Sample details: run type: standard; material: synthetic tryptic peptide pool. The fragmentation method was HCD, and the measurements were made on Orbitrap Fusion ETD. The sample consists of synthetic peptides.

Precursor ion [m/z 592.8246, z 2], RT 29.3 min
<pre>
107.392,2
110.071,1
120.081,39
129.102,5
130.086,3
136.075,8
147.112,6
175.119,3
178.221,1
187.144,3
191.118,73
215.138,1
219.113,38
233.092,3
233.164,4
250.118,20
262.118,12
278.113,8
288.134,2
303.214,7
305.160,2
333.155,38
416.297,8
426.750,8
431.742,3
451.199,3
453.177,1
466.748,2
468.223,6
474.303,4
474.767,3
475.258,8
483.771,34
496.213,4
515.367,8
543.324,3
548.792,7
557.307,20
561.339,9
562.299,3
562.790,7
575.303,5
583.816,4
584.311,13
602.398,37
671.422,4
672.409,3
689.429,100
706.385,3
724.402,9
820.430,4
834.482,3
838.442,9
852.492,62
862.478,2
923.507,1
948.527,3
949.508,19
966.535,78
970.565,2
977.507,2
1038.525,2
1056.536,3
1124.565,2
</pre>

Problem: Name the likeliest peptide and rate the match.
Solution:
- AFNYSSVLRK (0.99)

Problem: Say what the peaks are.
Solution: immonium F = 120.081, y1-H2O = 129.102, y1-NH3 = 130.086, immonium Y = 136.075, y1 = 147.112, a2 = 191.118, b2 = 219.113, NY-CO internal = 250.118, FN internal = 262.118, NY internal = 278.113, y2 = 303.214, a3 = 305.160, b3 = 333.155, y3 = 416.297, y7^2+ = 426.750, a4 = 468.223, y8-H2O^2+ = 474.767, y8-NH3^2+ = 475.258, y8^2+ = 483.771, b4 = 496.213, y4 = 515.367, y9-NH3^2+ = 548.792, y9^2+ = 557.307, p-H2O^2+ = 583.816, p-NH3^2+ = 584.311, y5 = 602.398, y6-H2O = 671.422, y6-NH3 = 672.409, y6 = 689.429, y7-H2O = 834.482, y7 = 852.492, y8-H2O = 948.527, y8-NH3 = 949.508, y8 = 966.535, b9 = 1038.525

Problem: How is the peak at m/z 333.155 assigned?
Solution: The peak at m/z 333.155 comes from b3, that is, the first 3 residues (AFN), charge 1+.

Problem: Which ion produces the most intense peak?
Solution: Ion: y6. m/z: 689.429. Corresponds to the last 6 residues (SSVLRK), charge 1+.